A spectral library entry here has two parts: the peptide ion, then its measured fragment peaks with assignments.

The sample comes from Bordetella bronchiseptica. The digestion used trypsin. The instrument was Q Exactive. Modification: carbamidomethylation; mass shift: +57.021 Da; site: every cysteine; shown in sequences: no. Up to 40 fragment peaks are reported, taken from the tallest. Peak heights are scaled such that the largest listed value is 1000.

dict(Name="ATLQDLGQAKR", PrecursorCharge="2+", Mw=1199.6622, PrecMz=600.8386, msms=[(100.08,186),(101.07,245,"imm(Q)"),(110.07,1000),(127.09,95),(129.10,386),(130.09,239),(131.12,185),(133.04,150),(136.08,388),(145.10,283,"a(2)"),(147.11,283),(155.08,179,"b(2)-H2O"),(173.09,341,"b(2)"),(175.12,505,"y(1)"),(187.11,207),(187.14,254,"int TL-CO"),(215.14,89,"int TL"),(225.12,82),(242.15,252,"int LQ"),(244.09,161,"int QD"),(246.18,81),(268.17,388,"b(3)-H2O"),(273.14,168),(301.13,257),(303.21,109),(354.16,119),(357.18,215,"int LQD"),(362.16,96),(372.17,113),(374.25,127,"y(3)"),(449.74,139,"y(8)-NH3 2+"),(502.31,81,"y(4)"),(509.23,102),(514.80,125,"y(9) 2+"),(559.33,673,"y(5)"),(672.42,591,"y(6)"),(787.44,834,"y(7)"),(898.48,209),(915.50,639,"y(8)"),(1028.59,228,"y(9)")])
Posterior probability: 0.99

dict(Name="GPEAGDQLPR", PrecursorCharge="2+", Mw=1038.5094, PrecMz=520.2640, msms=[(101.07,142,"imm(Q)"),(102.06,169,"imm(E)"),(110.07,435),(115.09,91),(120.08,276),(127.09,1000,"a(2)"),(129.10,469),(130.09,191),(136.08,369),(147.11,241),(155.08,857,"b(2)"),(158.09,101,"y(1)-NH3"),(169.13,210),(171.15,240),(175.12,489,"y(1)"),(183.15,367,"int LP-CO"),(197.13,94),(199.11,133,"int PE-CO"),(201.09,125,"int EA"),(201.12,90),(204.13,92),(211.14,93,"int LP"),(227.10,165,"int PE"),(255.15,259,"y(2)-NH3"),(256.13,129,"a(3)"),(272.17,321,"y(2)"),(283.14,87),(284.12,255,"b(3)"),(469.76,85),(470.26,101),(513.32,391,"y(4)"),(518.27,244),(633.30,514),(685.36,568,"y(6)"),(746.38,246),(756.40,671,"y(7)"),(841.45,325),(843.44,278),(867.43,159,"y(8)-H2O"),(885.44,356,"y(8)")])
Posterior probability: 0.99

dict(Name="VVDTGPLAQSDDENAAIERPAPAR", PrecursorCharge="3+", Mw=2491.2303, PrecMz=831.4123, msms=[(104.05,202),(120.08,120),(129.10,128),(136.08,81),(143.12,121),(155.08,151),(171.11,277),(171.15,457,"a(2)"),(175.12,326,"y(1)"),(183.15,172),(185.16,89),(199.14,196,"b(2)"),(211.14,96),(217.08,86),(257.13,148),(302.15,287),(314.17,85,"b(3)"),(318.15,262),(443.24,165),(511.30,111,"y(5)"),(540.29,1000),(647.84,133,"y(12) 2+"),(705.36,123,"y(13) 2+"),(783.37,129),(806.39,181,"y(15) 2+"),(861.90,87,"y(16)-NH3 2+"),(870.42,197,"y(16) 2+"),(905.93,196,"y(17) 2+"),(906.45,224),(914.41,91),(1011.01,206,"y(19) 2+"),(1039.52,128),(1040.01,170),(1051.49,131),(1099.49,257),(1115.49,125),(1147.55,127,"y(22) 2+"),(1198.55,142,"b(12)"),(1246.56,213),(1262.55,124)])
Posterior probability: 0.90

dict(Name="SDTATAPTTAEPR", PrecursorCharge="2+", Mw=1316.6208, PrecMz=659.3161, msms=[(102.06,79,"imm(E)"),(104.68,178),(110.07,236),(129.10,589),(141.10,108,"int AP-CO"),(145.10,134,"int TA-CO"),(147.11,114),(155.08,116,"int TA-H2O"),(157.06,97),(157.10,134),(169.10,164,"int AP"),(173.09,201,"int TA"),(175.12,269,"y(1)"),(199.11,84,"int PT"),(203.07,182,"b(2)"),(203.10,91,"int TT"),(228.13,136),(231.10,100),(240.13,74),(256.13,178),(272.17,660,"y(2)"),(286.10,406,"b(3)-H2O"),(304.11,198,"b(3)"),(327.17,79),(357.14,185,"b(4)-H2O"),(418.70,78),(440.18,121),(458.19,83,"b(5)-H2O"),(472.25,76,"y(4)"),(511.22,89),(601.30,91),(702.36,75),(723.40,89),(771.40,1000,"y(7)"),(803.40,131),(842.43,338,"y(8)"),(932.44,140),(943.49,281,"y(9)"),(1015.53,78),(1061.49,95)])
Posterior probability: 0.99

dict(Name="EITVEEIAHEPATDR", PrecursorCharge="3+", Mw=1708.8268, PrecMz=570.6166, msms=[(101.07,77),(102.06,194,"a(1)"),(110.07,435,"imm(H)"),(120.08,171),(129.07,182),(129.10,167),(136.08,203),(147.11,111),(169.13,93),(170.12,79),(173.13,675,"int TV-CO"),(175.12,455,"y(1)"),(197.13,420),(201.12,318,"int TV"),(209.10,97,"int AH"),(215.14,1000,"a(2)"),(225.12,84,"b(2)-H2O"),(229.12,123,"int VE"),(231.10,66,"int EE-CO"),(243.13,135,"b(2)"),(259.09,250,"int EE"),(260.20,133),(267.11,85,"int HE"),(308.16,99),(312.16,244,"int TVE-H2O"),(326.17,244,"b(3)-H2O"),(330.17,96,"int TVE"),(338.15,72,"int AHE"),(375.22,115),(379.23,91),(397.24,82),(425.24,108,"b(4)-H2O"),(459.21,88,"int TVEE"),(559.28,780,"y(5)"),(580.27,77),(634.30,91,"y(11) 2+"),(688.33,272,"y(6)"),(825.39,301,"y(7)"),(896.42,305,"y(8)"),(1009.50,79,"y(9)")])
Posterior probability: 0.99

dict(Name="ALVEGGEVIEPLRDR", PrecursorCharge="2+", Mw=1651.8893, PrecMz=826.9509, msms=[(110.07,782),(112.09,128,"imm(R-NH3)"),(120.08,169),(129.10,120),(130.07,104),(136.08,95),(138.07,74),(143.12,89),(157.13,404,"a(2)"),(175.12,876,"y(1)"),(178.13,183),(185.13,635,"b(2)"),(187.07,92,"int EG"),(201.12,80,"int VE-CO"),(223.15,1000),(229.12,116,"int VE"),(251.15,634),(284.20,149,"b(3)"),(290.15,75,"y(2)"),(346.22,309),(364.23,97),(474.27,126),(482.27,98,"int PLRD"),(499.29,77,"y(8) 2+"),(620.83,239,"y(11) 2+"),(638.38,91),(639.36,206,"y(5)-NH3"),(656.40,191),(690.34,94),(734.89,114,"y(13) 2+"),(768.40,111,"y(6)-NH3"),(881.48,119,"y(7)-NH3"),(920.43,133),(1033.52,123),(1161.58,122),(1223.64,131,"y(11)-NH3"),(1289.64,155),(1352.68,107,"y(12)-NH3"),(1402.72,498),(1478.78,148,"b(14)")])
Posterior probability: 0.99